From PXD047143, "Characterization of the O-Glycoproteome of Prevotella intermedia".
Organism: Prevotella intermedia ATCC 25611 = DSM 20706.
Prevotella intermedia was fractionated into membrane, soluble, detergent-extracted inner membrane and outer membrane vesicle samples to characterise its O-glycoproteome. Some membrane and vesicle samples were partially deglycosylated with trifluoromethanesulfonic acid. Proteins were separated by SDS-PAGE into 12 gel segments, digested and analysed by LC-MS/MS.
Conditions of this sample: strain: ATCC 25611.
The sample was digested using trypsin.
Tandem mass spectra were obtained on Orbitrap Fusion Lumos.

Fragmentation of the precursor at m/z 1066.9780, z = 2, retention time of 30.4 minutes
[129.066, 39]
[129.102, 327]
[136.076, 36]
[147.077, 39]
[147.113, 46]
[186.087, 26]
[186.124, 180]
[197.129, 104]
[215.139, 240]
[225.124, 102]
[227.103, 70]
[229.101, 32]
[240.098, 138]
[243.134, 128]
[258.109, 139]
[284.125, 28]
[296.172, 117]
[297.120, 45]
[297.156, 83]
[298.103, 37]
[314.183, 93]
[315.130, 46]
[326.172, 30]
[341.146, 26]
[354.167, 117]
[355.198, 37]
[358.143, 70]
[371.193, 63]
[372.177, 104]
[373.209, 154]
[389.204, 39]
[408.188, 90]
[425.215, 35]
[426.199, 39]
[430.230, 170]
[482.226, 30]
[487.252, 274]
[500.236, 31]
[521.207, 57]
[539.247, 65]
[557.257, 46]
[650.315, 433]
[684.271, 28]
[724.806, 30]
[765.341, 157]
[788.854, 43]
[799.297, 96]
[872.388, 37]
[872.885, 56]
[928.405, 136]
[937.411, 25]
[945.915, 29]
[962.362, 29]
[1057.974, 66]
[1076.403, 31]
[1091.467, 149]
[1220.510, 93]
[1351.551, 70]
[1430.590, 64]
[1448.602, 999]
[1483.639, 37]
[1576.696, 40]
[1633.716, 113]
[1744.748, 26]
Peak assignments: y12 (1448.602); y6 (650.315); y1-H2O (129.102); y5 (487.252); a2 (215.139); int. GK (186.124); y4 (430.230); y7 (765.341); y3 (373.209); y9 (1091.467); int. EQ (258.109); int. EQ-H2O (240.098); y8 (928.405); b2 (243.134); b3-H2O (354.167); y14 (1633.716); b3 (372.177); b2-H2O (225.124); int. PMEYYD (799.297); y10 (1220.510); int. QGK (314.183); y11 (1351.551); int. PME (358.143); int. PE (227.103); parent-H2O^2 (1057.974); b5-H2O (539.247); y12-H2O (1430.590); int. IEQ (371.193); int. PMEY (521.207); y15-NH3^2 (872.885); y1 (147.113); int. EQG (315.130); b5 (557.257); int. EQG-H2O (297.120); y13^2 (788.854); y13 (1576.696); y15-H2O^2 (872.388); y3-H2O (355.198); b12 (1483.639); Y immonium (136.076); int. PM (229.101); b4 (500.236); b4-H2O (482.226); y12^2 (724.806); y16^2 (945.915); int. GPE (284.125); int. PMEYY (684.271); int. GGPE (341.146); y15-NH3 (1744.748); int. QG (186.087); y16-NH3^2 (937.411)
Candidates, best first:
1. EIEQGKPMEYYDYGGPEK, 99%
Mods: none; Precursor error: +0.3 ppm; Intensity explained: 89%; Bond coverage: 15 of 17; Order taken from the database: E1-I2, P16-E17